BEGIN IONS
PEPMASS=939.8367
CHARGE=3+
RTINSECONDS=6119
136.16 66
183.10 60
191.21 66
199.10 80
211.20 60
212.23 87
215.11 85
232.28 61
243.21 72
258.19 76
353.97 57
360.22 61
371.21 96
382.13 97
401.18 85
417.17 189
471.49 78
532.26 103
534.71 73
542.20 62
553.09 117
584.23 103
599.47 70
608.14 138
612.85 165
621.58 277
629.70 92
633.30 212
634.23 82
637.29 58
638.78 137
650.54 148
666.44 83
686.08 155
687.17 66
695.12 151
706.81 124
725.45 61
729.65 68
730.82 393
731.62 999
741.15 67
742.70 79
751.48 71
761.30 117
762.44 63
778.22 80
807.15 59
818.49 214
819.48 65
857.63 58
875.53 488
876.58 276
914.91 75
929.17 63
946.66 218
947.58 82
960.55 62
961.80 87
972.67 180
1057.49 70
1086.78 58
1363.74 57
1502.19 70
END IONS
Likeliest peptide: LRLLYETAPIAFLIEQAGGGATDGQGR [almost certain, 99%]
Calculated mass: 2816.4821 Da
Matched intensity: 38%
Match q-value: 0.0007
Taxon: Methylorubrum extorquens
Measured neutral mass: 2816.488 Da
Peak labels: 875.53 y(10), 621.58 b(11)²⁺, 876.58 y(10) M+1, 946.66 y(11), 818.49 y(9), 633.30 y(6), 417.17 y(4), 695.12 b(12)²⁺, 706.81 y(15)-NH3²⁺ or y(15)-H2O²⁺, 761.30 y(8), 532.26 y(5), 215.11 y(2)-NH3, 634.23 y(6) M+1, 947.58 y(11) M+1, 751.48 b(13)²⁺, 136.16 Y immonium, 819.48 y(9) M+1, 762.44 y(8) M+1, 960.55 b(8), 360.22 y(3), 232.28 y(2)

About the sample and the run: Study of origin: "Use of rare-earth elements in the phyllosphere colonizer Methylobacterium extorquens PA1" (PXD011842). The sample material stems from Methylorubrum extorquens PA1. Digestion protease: trypsin. Acquired on Orbitrap Fusion with HCD. MS2 resolution: low (0.5 m/z tolerance).